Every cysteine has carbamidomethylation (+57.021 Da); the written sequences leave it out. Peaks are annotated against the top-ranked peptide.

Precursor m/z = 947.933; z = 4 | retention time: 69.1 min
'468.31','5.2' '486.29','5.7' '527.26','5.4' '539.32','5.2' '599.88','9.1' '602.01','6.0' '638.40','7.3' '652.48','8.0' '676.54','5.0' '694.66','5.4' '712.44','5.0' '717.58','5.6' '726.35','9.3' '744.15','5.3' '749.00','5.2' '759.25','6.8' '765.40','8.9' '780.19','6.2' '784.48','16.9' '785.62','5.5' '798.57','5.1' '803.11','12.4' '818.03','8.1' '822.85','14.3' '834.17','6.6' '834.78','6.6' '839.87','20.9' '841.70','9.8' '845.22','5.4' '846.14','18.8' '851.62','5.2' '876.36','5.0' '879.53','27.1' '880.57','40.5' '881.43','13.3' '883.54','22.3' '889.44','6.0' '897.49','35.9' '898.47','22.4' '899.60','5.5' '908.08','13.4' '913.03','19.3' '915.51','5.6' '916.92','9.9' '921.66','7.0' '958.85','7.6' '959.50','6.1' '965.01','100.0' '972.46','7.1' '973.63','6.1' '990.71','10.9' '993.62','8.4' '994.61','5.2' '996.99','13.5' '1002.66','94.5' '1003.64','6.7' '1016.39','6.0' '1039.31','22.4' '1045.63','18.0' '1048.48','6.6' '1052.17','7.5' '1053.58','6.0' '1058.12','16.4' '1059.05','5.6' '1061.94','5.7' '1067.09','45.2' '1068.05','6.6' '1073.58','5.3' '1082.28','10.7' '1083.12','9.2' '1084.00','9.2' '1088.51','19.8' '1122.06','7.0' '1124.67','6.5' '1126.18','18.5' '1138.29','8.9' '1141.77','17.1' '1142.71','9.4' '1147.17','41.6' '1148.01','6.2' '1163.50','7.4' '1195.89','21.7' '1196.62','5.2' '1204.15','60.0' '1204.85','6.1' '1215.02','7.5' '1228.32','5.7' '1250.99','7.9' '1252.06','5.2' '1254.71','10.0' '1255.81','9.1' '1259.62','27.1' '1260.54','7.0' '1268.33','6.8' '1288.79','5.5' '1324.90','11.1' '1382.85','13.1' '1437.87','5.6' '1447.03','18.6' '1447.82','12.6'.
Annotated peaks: {"b6": 527.26, "y10²⁺": 599.88, "b7-H2O": 638.40, "y6": 726.35, "y19³⁺": 765.40, "b8": 784.48, "b8 13C": 785.62, "y7": 841.70, "b9-H2O": 879.53, "y15²⁺ or b9-NH3": 880.57, "y22³⁺": 883.54, "b9": 897.49, "b9 13C": 898.47, "y24³⁺": 965.01, "y17-H2O²⁺": 993.62, "y17²⁺": 1002.66, "y18-H2O²⁺": 1058.12, "y18²⁺": 1067.09, "y27³⁺": 1088.51, "b11-NH3": 1124.67, "y28³⁺": 1126.18, "b11": 1141.77, "b11 13C": 1142.71, "y19²⁺": 1147.17, "y20²⁺": 1204.15, "b12": 1254.71, "b12 13C": 1255.81, "y22²⁺": 1324.90, "b13": 1382.85, "y24²⁺": 1447.03}
Potential peptides:
#1 LGGSVLEQIPFLQNCEDEDSDEDDELDSVQHKK | 99%
PTMs: only the fixed ones
Monoisotopic mass: 3787.7007 Da
Cleavages seen: 13 of 32
Measured neutral mass: 3787.703 Da
Residues whose order the peaks leave open: L1-V5, E7-Q8, P10-F11, D17-D23, D24-L26, S28-K33

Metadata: Species in the dataset: Mus musculus and Rattus norvegicus. Sample conditions: material: brain membrane fraction; treatment: affinity purification with anti-GBRG2; method: Orbitrap Elite, CID top10. Digestion protease: trypsin. Low-resolution MS/MS; allow 0.5 m/z on fragment masses.